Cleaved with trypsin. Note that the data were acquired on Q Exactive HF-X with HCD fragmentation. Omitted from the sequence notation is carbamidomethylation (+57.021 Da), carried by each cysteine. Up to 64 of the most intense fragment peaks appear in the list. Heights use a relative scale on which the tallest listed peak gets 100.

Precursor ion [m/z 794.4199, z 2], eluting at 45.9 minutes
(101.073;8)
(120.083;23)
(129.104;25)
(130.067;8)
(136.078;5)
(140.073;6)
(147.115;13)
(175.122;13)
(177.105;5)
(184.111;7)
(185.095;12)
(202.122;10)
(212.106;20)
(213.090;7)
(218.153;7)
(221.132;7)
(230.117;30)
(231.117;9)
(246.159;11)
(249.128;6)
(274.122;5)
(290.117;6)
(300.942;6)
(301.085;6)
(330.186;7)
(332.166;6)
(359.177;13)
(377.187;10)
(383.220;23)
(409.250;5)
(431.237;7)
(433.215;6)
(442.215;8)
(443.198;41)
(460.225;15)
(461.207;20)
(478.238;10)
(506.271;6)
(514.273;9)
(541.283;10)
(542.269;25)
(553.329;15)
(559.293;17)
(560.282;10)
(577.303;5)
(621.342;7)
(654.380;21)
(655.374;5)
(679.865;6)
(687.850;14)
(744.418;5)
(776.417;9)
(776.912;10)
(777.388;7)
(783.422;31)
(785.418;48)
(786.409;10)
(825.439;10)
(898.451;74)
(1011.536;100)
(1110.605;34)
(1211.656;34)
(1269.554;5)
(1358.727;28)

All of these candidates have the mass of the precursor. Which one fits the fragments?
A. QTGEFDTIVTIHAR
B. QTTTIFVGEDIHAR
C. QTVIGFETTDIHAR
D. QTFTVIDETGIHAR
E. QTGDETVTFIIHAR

D
Matched b and y ion counts: 6 for A, 6 for B, 6 for C, 17 for D and 6 for E.

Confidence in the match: confident
Assigned peaks:
mz,ion
101.073,a1
120.083,F immonium
175.122,y1
202.122,a2
212.106,b2-H2O
213.090,b2-NH3
221.132,internal TF-CO
230.117,b2
231.117,internal TF-H2O
246.159,y2
249.128,internal TF
359.177,b3-H2O
377.187,b3
383.220,y3
460.225,b4-H2O
461.207,b4-NH3
478.238,b4
506.271,y9++
553.329,y5
559.293,b5-H2O
560.282,b5-NH3
577.303,b5
654.380,y6
679.865,y12++
783.422,y7
785.418,p-H2O++
898.451,y8
1011.536,y9
1110.605,y10
1211.656,y11
1358.727,y12